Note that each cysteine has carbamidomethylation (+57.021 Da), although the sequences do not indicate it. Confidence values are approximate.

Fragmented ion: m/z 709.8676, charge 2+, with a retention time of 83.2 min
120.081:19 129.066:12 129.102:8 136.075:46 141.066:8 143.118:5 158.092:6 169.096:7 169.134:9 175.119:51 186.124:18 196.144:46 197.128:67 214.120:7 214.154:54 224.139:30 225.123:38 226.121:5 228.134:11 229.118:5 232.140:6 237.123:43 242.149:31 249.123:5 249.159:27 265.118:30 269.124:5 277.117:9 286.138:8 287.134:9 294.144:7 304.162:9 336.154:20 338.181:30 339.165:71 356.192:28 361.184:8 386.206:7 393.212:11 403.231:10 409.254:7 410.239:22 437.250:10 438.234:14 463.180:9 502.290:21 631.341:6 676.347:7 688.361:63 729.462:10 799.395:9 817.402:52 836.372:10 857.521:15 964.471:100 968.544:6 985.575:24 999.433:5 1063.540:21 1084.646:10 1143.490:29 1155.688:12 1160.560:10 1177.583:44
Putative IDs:
1) QLNVFEGEVVER: very high, 99%
Calculated mass: 1417.7201 Da; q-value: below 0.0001; Protein: DNA-directed RNA polymerase subunit beta' (rpoC, B4EYU8); Protein's organism: Proteus mirabilis; Residues whose order the peaks leave open: Q1-L2, E8-V9
Ion assignments:
120.081  immonium F
158.092  y1-NH3
175.119  y1
186.124  int NV-CO
214.120  int NV
214.154  a2
224.139  b2-H2O
225.123  b2-NH3
228.134  int LN
229.118  int EV
242.149  b2
249.123  int FE-CO
277.117  int FE
286.138  int GEV
287.134  y2-NH3
304.162  y2
338.181  b3-H2O
339.165  b3-NH3
356.192  b3
361.184  int NVF
386.206  y3-NH3
403.231  y3
437.250  b4-H2O
438.234  b4-NH3
463.180  int FEGE
631.341  y5
688.361  y6
799.395  y7-H2O
817.402  y7
964.471  y8
1063.540  y9
1160.560  y10-NH3
1177.583  y10

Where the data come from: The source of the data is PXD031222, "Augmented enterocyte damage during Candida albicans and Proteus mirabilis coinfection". The study covers Candida albicans and Proteus mirabilis HI4320. The sample: strain: HI4320; medium: KBM cell culture medium; treatment: none (unconditioned medium); time: 5 h. The digest was prepared with trypsin. The data come from Q Exactive HF.